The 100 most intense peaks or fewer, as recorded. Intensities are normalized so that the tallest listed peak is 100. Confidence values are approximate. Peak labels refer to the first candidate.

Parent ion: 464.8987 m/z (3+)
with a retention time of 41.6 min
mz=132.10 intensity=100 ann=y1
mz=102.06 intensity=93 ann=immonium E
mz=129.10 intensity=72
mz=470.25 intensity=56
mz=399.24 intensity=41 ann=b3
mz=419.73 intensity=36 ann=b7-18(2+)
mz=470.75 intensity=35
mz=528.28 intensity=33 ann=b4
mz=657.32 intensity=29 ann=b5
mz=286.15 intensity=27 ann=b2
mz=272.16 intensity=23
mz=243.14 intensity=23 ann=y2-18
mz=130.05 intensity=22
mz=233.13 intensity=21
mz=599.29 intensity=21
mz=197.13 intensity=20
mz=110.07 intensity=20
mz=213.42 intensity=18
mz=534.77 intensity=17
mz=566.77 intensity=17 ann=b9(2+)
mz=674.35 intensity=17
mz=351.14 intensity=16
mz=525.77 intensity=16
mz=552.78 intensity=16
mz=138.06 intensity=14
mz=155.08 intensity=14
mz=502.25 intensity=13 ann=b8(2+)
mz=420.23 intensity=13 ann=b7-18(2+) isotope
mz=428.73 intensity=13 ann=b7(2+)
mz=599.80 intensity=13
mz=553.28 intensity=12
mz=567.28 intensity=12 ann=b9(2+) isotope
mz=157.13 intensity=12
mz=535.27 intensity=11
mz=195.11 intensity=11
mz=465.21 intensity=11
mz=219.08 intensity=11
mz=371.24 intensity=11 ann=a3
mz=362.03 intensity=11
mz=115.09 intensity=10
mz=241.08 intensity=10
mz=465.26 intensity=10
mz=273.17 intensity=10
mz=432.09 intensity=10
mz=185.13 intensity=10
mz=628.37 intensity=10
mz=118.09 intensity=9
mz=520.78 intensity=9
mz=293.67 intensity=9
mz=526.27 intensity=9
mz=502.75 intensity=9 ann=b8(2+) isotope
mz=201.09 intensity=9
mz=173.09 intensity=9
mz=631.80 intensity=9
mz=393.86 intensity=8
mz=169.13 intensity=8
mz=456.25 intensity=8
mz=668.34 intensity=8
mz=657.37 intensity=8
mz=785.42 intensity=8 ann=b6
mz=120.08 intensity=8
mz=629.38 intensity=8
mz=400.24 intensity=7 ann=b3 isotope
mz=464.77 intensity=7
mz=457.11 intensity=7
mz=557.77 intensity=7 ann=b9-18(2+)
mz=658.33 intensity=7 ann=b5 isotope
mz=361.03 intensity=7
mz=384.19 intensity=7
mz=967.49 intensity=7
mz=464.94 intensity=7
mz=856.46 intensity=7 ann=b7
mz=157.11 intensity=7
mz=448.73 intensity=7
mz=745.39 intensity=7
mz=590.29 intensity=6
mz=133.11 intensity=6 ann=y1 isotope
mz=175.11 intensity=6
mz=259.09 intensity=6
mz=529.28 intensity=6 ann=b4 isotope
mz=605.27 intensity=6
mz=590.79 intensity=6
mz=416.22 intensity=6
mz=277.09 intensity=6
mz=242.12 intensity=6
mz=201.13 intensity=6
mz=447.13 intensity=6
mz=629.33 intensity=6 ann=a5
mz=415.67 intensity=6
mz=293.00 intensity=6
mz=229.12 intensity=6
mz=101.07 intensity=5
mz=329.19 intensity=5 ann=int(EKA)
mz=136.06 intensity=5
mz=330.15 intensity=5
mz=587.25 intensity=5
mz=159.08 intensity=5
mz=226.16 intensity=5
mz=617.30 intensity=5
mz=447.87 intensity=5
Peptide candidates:
#1 RELEEKAM(ox)EEL 99%
Modifications: oxidation on M8
Theoretical neutral mass: 1391.6602 Da
Precursor error: +10.1 ppm
Matched intensity: 38%
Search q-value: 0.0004
From protein: Kinesin-like protein KIF2C (KIF2C, Q99661)
Location: 642-652
Species: Homo sapiens

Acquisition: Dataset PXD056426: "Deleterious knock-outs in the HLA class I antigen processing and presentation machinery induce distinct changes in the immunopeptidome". Sample species: Homo sapiens. The sample: strain: HAP1; material: cultured cells; extract: HLA class I immunopeptides (W6/32 immunoprecipitation). Digestion enzyme: none used. Mass spectrometer Q Exactive HF, fragmentation HCD.